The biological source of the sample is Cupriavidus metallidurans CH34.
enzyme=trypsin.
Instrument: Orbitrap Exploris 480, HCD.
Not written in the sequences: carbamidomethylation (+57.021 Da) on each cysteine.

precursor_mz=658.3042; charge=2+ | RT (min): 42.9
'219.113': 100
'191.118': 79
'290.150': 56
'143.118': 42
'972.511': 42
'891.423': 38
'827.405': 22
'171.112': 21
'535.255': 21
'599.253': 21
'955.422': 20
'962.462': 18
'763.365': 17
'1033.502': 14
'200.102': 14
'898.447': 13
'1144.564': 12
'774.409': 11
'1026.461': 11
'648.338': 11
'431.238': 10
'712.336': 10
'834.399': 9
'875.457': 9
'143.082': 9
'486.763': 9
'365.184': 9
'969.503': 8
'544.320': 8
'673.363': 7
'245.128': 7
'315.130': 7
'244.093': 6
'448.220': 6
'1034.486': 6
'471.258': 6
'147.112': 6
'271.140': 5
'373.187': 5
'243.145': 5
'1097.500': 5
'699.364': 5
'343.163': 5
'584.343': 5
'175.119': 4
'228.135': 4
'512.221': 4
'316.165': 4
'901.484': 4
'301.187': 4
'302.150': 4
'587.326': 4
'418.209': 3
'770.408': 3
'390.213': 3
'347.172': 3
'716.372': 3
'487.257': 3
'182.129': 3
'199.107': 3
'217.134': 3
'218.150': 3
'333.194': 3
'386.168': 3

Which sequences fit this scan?
AFAAGADISM(+15.99)M(+15.99)AK
Confidence in the match: confident

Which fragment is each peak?
ion	m/z
y1	147.11
a2	191.12
int(AAG)	200.10
y2	218.15
b2	219.11
int(GAD)	244.09
int(AAGA)	271.14
b3	290.15
y3-64	301.19
int(AGAD)	315.13
y3-18	347.17
y3	365.18
a5	390.21
b5	418.21
y4-64	448.22
y4	512.22
y5-64	535.26
y5	599.25
y6-64	648.34
y6	712.34
y7-64	763.37
y8-64	834.40
y9-64	891.42
y9	955.42
y10-64	962.46
y10	1026.46
y11-64	1033.50
y11	1097.50
Likely also present: AVGDPTTELGQAR, charge 2, m/z 657.84; its peaks: b2 171.11, y1 175.12, b3 228.14, b4 343.16, y4 431.24, y5 544.32, y6 673.36, y7 774.41, y8 875.46, y9 972.51, y11 1144.56